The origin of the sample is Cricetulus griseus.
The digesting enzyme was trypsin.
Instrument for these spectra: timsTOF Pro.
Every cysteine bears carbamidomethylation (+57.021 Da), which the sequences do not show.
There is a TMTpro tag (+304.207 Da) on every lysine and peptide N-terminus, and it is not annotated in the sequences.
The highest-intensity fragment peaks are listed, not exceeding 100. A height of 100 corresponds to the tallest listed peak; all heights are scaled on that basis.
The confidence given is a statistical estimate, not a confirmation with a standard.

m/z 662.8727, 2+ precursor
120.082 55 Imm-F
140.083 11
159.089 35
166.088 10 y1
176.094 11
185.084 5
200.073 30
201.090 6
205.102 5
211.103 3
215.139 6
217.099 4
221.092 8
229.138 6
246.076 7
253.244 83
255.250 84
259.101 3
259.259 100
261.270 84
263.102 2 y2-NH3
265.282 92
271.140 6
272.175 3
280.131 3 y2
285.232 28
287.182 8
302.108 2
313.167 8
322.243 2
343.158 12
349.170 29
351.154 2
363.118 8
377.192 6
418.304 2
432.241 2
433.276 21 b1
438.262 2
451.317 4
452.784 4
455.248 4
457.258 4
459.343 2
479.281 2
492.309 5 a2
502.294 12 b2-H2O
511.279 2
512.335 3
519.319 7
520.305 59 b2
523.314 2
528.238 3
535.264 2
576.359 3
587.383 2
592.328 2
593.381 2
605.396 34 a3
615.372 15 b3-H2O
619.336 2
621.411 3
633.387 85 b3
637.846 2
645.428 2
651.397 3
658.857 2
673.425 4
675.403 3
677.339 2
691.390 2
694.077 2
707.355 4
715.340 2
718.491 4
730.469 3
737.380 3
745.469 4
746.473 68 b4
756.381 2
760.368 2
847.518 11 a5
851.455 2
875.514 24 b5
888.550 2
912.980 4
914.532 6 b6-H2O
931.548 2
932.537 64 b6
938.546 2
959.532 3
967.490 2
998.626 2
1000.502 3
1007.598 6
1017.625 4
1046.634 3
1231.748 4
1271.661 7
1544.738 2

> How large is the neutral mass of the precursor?
Applying (m/z − 1.00728) × 2 yields 1323.731 Da.

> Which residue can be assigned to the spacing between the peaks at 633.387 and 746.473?
Observed 113.086, residue mass 113.084, matched to leucine or isoleucine (L/I).

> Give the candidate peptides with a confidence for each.
1. QSILEGLNF: 99%

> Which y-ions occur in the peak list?
y1 and y2.